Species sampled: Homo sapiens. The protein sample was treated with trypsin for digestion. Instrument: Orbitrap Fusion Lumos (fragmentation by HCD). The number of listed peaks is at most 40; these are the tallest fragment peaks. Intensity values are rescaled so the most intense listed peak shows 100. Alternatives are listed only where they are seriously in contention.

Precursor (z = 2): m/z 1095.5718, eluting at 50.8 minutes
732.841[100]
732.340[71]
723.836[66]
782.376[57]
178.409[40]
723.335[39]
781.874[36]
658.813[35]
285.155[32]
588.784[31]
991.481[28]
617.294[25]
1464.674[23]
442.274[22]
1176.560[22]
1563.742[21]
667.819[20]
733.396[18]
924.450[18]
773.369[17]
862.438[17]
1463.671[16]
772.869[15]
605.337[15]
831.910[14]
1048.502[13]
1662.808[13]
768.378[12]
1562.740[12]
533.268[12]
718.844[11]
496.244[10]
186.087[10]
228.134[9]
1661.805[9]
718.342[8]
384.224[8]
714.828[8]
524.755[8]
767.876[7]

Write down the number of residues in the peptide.
Its length is 17 residues.

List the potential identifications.
[TMTpro]-HYQEEGQGTEVVQGVLL
Confidence: confident, 99%

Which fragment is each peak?
internal GQ 186.087, internal VQ 228.134, internal VQG 285.155, internal VVQG 384.224, b1 442.274, b2 605.337, b8²⁺ 617.294, b9-H2O²⁺ 658.813, b9²⁺ 667.819, b10-H2O²⁺ 723.335, b10-H2O²⁺+i 723.836, b10²⁺ 732.340, b10²⁺+i 732.841, b3 733.396, b11-H2O²⁺ 772.869, b11-H2O²⁺+i 773.369, b11²⁺ 781.874, b11²⁺+i 782.376, b4 862.438, b5 991.481, b6 1048.502, b7 1176.560, b10 1463.671, b10+i 1464.674, b11 1562.740, b11+i 1563.742, b12 1661.805, b12+i 1662.808

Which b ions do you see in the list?
b1, b2, b3, b4, b5, b6, b7, b8, b9, b10, b11 and b12.

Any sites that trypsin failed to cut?
There are none.

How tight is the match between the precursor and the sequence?
m/z calculated: 1095.5717. Resulting error: +0.1 ppm.

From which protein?
Eukaryotic translation initiation factor 3 subunit H (EIF3H, O15372), residues 52 to 68.